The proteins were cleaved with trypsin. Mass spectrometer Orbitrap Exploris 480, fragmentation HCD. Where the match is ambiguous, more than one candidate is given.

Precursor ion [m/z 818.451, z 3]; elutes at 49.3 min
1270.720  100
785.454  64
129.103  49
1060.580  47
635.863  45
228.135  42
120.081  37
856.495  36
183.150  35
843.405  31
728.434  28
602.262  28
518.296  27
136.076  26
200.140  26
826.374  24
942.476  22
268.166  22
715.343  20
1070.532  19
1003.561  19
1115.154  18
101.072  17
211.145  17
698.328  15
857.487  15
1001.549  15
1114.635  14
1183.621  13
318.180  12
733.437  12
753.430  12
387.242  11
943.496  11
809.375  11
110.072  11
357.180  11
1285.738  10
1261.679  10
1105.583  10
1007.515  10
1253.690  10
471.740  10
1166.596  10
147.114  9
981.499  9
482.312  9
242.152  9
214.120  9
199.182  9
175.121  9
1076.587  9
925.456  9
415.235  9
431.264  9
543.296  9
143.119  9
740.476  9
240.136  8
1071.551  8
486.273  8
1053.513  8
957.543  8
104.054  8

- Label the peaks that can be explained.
  Q immonium 101.072; M immonium 104.054; F immonium 120.081; y1-H2O 129.103; y1 147.114; int. IP-CO 183.150; a2 200.140; int. IP 211.145; b2 228.135; int. QI 242.152; int. PLG 268.166; y3 318.180; b3 357.180; int. PLGF 415.235; y4 431.264; int. PLGFA 486.273; y5 518.296; int. PLGFAG 543.296; b5 602.262; y13²⁺ 635.863; b6-NH3 698.328; b6 715.343; y7 728.434; y8 785.454; b8-NH3 826.374; b8 843.405; y9 856.495; b9-NH3 925.456; b9 942.476; y10 1003.561; b10-NH3 1053.513; y11 1060.580; b10 1070.532; b11-NH3 1166.596; b11 1183.621; y13-NH3 1253.690; y13 1270.720

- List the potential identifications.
  NIENMIGAVQIPLGFAGPISINGK [very high]

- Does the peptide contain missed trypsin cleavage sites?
  None.

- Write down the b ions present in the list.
  b2, b3, b5, b6, b8, b9, b10 and b11.

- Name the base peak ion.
  What appears at m/z 1270.720 is y13, namely the last 13 residues (PLGFAGPISINGK), charge 1+.